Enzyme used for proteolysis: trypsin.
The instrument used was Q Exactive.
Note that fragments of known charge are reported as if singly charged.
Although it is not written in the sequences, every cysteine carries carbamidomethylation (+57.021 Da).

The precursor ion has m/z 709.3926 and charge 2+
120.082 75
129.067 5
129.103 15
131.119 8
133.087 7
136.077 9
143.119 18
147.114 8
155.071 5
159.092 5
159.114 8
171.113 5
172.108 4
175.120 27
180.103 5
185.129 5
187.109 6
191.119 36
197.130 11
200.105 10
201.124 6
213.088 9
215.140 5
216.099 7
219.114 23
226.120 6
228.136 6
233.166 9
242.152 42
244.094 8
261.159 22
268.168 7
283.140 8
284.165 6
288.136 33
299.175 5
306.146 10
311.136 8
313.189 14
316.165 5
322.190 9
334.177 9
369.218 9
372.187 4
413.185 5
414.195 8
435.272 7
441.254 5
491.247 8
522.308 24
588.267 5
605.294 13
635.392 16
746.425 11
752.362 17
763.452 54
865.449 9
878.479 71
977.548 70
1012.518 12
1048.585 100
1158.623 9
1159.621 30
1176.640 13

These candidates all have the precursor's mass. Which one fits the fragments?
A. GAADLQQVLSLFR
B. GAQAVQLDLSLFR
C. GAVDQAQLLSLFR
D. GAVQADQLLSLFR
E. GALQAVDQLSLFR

Answer: E
Tally of matched b and y ions: 7 for A, 6 for B, 7 for C, 7 for D and 12 for E.

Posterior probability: 99%
Peak annotations:
* 175.120 = y1
* 322.190 = y2
* 435.272 = y3
* 522.308 = y4
* 635.392 = y5
* 763.452 = y6
* 878.479 = y7
* 977.548 = y8
* 1048.585 = y9
* 1176.640 = y10
* 129.067 = b2
* 242.152 = b3
* 746.425 = y6-NH3
* 1159.621 = y10-NH3
* 143.119 = int(AV-CO)
* 171.113 = int(AV)
* 172.108 = int(QA-CO)
* 185.129 = int(AL)
* 200.105 = int(QA)
* 201.124 = int(LS)
* 216.099 = int(DQ-CO)
* 233.166 = int(LF-CO)
* 244.094 = int(DQ)
* 261.159 = int(LF)
* 299.175 = int(QAV)
* 313.189 = int(ALQ)
* 120.082 = imm(F)